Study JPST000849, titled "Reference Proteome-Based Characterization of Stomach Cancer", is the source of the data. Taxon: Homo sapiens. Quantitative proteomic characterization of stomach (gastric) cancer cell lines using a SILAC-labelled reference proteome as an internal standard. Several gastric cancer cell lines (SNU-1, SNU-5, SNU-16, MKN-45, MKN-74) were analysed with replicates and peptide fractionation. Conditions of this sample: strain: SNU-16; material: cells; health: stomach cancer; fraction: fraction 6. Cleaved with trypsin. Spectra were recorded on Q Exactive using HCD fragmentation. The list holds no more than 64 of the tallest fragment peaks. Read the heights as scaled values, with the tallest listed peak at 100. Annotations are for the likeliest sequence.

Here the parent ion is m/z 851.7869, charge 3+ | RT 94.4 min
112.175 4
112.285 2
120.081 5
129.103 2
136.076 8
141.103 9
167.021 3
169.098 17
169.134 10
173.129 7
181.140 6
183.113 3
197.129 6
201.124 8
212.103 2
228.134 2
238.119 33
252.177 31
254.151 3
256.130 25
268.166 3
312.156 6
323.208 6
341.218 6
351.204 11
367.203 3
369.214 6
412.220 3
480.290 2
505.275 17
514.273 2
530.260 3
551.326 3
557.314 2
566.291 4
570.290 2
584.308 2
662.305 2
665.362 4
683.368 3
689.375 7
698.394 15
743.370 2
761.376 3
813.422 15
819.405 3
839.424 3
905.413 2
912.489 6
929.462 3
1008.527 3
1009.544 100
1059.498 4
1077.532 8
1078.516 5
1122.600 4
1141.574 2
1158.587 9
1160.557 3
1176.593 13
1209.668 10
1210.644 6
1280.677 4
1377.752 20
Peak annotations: 181.140 = y1+ +R(+6.02), 252.177 = y2+ +A, 367.203 = y3+ +D, 480.290 = y4+ +I, 551.326 = y5+ +A, 698.394 = y6+ +F, 813.422 = y7+ +D, 912.489 = y8+ +V, 1009.544 = y9+ +P, 505.275 = y9++, 1209.668 = y11+ +SL, 1377.752 = y13+ +PA, 689.375 = y13++, 201.124 = b2+ +VT, 570.290 = b7+, 683.368 = b8+ +L, 1077.532 = b12+, 1176.593 = b13+ +V, 183.113 = b2-H2O+, 254.151 = b3-H2O+, 665.362 = b8-H2O+, 839.424 = b10-H2O+, 1158.587 = b13-H2O+, 173.129 = a2+, 141.103 = int(PA-CO), 169.098 = int(PA), 169.134 = int(VP-CO), 197.129 = int(VP), 212.103 = int(GPG), 238.119 = int(PAS-H2O), 256.130 = int(PAS), 268.166 = int(PGL), 312.156 = int(PVD), 369.214 = int(PASL), 530.260 = int(PVDFA), 120.081 = immonium F, 136.076 = immonium Y
Peptide call: VTASGPGLSSYGVPASLPVDFAIDAR(+6.02)
Certainty: high, 99%
Calculated monoisotopic mass: 2552.3218 Da | Precursor mass error: +6.7 ppm | Matched intensity: 82% | Cleavages seen: 15 of 25 | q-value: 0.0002 | Protein match: Filamin-B (FLNB, O75369) | Residues: 1520-1545 | Measured neutral mass: 2552.339 Da | Order not fixed by the main ion series: V1-T2, A3-G7, S9-G12, P14-A15, S16-L17